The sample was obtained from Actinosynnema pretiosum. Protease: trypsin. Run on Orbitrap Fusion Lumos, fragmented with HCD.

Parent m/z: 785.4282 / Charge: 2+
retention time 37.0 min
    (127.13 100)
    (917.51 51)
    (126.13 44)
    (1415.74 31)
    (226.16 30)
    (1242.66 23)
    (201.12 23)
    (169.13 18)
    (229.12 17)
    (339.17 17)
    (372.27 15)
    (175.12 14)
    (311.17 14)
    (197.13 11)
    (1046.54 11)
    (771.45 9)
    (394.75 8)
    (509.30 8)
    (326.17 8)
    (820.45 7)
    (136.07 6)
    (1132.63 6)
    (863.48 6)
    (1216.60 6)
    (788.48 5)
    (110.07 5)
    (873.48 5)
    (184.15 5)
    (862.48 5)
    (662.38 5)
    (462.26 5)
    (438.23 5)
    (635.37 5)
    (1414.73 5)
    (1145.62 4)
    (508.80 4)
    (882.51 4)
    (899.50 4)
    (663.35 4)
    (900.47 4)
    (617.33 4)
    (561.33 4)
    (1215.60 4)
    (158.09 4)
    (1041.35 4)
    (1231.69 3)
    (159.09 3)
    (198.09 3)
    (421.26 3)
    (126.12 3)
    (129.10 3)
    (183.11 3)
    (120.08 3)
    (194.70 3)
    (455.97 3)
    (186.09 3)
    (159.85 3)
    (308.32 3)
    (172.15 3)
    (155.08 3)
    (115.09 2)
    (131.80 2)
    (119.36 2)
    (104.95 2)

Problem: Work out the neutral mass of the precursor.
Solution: 1568.842 Da. Working: subtract the proton mass 1.00728 from the m/z, then multiply by 2.

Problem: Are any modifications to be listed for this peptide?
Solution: No.

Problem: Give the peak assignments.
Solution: 175.12: y1, 462.26: y4, 561.33: y5, 662.38: y6, 820.45: y8, 917.51: y9, 1046.54: y10, 1145.62: y11, 1242.66: y12, 229.12: b2, 158.09: y1-NH3, 899.50: y9-H2O, 900.47: y9-NH3, 201.12: a2, 326.17: int(PVE)

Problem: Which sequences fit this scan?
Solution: DLVPVEPGTTVTVSR
Chance of being right: 99%